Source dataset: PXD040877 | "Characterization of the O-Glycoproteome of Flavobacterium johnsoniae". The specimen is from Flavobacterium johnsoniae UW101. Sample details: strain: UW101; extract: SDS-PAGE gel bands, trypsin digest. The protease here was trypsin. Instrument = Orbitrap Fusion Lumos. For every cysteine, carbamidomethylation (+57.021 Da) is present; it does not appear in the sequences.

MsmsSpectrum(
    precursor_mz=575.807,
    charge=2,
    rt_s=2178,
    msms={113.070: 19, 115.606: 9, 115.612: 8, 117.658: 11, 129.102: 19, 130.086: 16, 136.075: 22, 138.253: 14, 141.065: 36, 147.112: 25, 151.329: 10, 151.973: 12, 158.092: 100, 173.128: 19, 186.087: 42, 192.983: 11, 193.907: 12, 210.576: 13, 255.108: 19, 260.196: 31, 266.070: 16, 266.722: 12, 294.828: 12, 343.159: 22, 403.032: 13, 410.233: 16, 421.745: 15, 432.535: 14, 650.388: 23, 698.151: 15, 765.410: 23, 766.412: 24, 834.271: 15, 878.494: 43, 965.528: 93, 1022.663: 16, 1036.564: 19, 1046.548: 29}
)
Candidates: {"NASLDNLYLK": "99%"}
PTMs: none; Elemental formula: C51H83N13O17; Intensity explained: 57%; Bond coverage: 7 of 9; Source protein: Translocation and assembly module TamB C-terminal domain-containing protein (Fjoh_1899, A5FIP0); Organism: Flavobacterium johnsoniae; Order taken from the database: N6-Y8
Identified fragments: 147.112: y1, 260.196: y2, 650.388: y5, 765.410: y6, 878.494: y7, 965.528: y8, 1036.564: y9, 186.087: b2, 129.102: y1-H2O, 130.086: y1-NH3, 255.108: b3-H2O, 158.092: a2, 343.159: int(LDN), 136.075: imm(Y)